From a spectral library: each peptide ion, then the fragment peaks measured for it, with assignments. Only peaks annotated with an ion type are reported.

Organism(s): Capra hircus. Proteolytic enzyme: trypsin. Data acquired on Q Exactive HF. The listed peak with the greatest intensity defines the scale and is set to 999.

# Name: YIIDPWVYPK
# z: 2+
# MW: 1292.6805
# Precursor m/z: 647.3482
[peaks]
- 129.102 : 80 "y1-H2O"
- 136.076 : 941 "Imm-Y"
- 147.113 : 91 "y1"
- 159.091 : 53 "Imm-W"
- 226.155 : 35 "y2-H2O"
- 229.118 : 49 "internal ID"
- 244.165 : 177 "y2"
- 249.159 : 999 "a2"
- 256.144 : 35 "internal PW-CO"
- 277.154 : 273 "b2"
- 284.139 : 138 "internal PW"
- 326.171 : 14 "internal IDP"
- 342.202 : 12 "internal IID"
- 383.207 : 151 "internal PWV"
- 395.218 : 68 "y6++"
- 399.166 : 52 "internal DPW"
- 407.228 : 192 "y3"
- 498.234 : 66 "internal DPWV"
- 505.264 : 12 "b4"
- 506.297 : 41 "y4"
- 512.252 : 17 "internal IDPW"
- 546.270 : 63 "internal PWVY"
- 692.375 : 23 "y5"
- 789.428 : 307 "y6"
- 904.455 : 74 "y7"
- 1017.540 : 141 "y8"
ID confidence: very strong